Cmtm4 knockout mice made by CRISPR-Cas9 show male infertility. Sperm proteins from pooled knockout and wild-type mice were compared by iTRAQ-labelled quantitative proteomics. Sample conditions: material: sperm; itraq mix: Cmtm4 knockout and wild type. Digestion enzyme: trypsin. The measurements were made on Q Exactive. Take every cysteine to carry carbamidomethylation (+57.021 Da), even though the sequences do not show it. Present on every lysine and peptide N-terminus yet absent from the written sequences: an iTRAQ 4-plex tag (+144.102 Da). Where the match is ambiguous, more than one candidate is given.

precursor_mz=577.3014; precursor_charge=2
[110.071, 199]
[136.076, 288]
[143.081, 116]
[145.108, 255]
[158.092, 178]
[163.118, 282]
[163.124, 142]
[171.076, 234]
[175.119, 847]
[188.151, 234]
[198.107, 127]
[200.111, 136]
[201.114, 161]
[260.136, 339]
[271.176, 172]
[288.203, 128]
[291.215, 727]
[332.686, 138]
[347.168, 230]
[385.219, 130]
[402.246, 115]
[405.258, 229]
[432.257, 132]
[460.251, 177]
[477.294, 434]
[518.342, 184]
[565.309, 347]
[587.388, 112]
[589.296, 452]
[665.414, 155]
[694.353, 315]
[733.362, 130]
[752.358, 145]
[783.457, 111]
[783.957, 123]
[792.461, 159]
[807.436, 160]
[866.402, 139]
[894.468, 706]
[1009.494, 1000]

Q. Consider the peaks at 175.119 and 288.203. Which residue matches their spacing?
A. The gap equals 113.084 and corresponds to leucine or isoleucine (L/I), which has a residue mass of 113.084.

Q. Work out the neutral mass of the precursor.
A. 1152.588 Da, where the mass equals 2 times (m/z − 1.00728).

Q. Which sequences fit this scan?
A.
#1 DSIEYNIR - confident, 99%

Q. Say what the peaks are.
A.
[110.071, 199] [unknown]
[136.076, 288] [imm Y]
[143.081, 116] [unknown]
[145.108, 255] [cleaved tag]
[158.092, 178] [y1-NH3]
[163.118, 282] [unknown]
[163.124, 142] [unknown]
[171.076, 234] [unknown]
[175.119, 847] [y1]
[188.151, 234] [unknown]
[198.107, 127] [unknown]
[200.111, 136] [unknown]
[201.114, 161] [unknown]
[260.136, 339] [b1]
[271.176, 172] [y2-NH3]
[288.203, 128] [y2]
[291.215, 727] [unknown]
[332.686, 138] [unknown]
[347.168, 230] [b2]
[385.219, 130] [y3-NH3]
[402.246, 115] [y3]
[405.258, 229] [unknown]
[432.257, 132] [a3]
[460.251, 177] [b3]
[477.294, 434] [unknown]
[518.342, 184] [unknown]
[565.309, 347] [y4]
[587.388, 112] [unknown]
[589.296, 452] [b4]
[665.414, 155] [unknown]
[694.353, 315] [y5]
[733.362, 130] [unknown]
[752.358, 145] [b5]
[783.457, 111] [unknown]
[783.957, 123] [unknown]
[792.461, 159] [unknown]
[807.436, 160] [y6]
[866.402, 139] [b6]
[894.468, 706] [y7]
[1009.494, 1000] [unknown]

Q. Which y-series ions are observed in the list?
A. y1, y2, y3, y4, y5, y6 and y7.